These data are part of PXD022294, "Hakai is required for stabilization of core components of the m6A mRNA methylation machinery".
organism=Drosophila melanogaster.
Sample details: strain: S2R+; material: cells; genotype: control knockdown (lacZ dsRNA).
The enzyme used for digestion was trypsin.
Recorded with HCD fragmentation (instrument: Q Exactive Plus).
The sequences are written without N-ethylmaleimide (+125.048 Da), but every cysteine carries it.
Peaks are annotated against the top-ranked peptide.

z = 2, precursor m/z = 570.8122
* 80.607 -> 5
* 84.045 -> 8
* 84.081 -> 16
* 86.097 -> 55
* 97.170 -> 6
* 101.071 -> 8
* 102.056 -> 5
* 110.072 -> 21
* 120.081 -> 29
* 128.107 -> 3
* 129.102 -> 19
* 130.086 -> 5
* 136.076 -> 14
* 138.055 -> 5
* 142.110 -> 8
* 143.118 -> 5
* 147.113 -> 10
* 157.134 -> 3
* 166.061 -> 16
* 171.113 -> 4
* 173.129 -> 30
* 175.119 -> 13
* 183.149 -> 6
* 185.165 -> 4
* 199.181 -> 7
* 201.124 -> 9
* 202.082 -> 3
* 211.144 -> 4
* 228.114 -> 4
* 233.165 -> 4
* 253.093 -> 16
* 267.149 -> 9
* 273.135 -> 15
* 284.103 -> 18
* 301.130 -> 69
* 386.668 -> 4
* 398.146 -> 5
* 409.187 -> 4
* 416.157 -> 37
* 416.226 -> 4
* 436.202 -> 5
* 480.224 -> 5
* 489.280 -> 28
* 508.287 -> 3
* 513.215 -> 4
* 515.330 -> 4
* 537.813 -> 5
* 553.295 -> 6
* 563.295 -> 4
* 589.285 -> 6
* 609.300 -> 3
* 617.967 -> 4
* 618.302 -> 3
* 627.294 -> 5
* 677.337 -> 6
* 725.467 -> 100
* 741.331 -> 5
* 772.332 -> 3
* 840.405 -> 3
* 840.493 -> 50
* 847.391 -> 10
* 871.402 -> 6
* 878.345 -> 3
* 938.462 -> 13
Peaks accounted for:
y(1) 175.12
y(4) 515.33
y(6) 725.47
y(7) 840.49
y(8)²⁺ 489.28
b(2) 301.13
b(3) 416.16
b(3)-H2O 398.15
a(2) 273.14
internal PI-CO 183.15
internal PI 211.14
internal HD 253.09
imm(L/I) 86.10
imm(H) 110.07
imm(Y) 136.08
Assignment: YHDPILINR [99%]
Mods: none; Elemental formula: C52H81N15O14; Calculated mass: 1139.6087 Da; Precursor mass error: +1.0 ppm; Intensity explained: 55%; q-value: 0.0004; Protein match: Secretory 16, isoform I (Sec16, X2JEM2); Protein positions: 1629-1637; Stretches of unproven order: P4-I5, L6-N8